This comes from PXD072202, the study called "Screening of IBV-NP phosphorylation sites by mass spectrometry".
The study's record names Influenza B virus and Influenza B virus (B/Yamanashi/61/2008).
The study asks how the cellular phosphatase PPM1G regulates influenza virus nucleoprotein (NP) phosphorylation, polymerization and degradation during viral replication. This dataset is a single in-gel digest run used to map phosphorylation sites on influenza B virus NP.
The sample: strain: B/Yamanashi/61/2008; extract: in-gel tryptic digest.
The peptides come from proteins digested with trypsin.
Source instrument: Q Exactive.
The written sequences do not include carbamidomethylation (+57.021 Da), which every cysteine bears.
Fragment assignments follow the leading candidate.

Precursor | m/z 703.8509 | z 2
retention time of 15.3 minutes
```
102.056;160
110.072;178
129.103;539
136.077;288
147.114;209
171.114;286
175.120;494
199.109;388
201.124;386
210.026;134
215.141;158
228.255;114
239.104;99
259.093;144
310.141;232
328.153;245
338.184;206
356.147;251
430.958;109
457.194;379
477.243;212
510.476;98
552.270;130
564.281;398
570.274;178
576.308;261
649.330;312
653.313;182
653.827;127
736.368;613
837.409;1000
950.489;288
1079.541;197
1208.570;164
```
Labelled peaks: nothing assigned
ID: no reliable match
Measured neutral mass: 1405.687 Da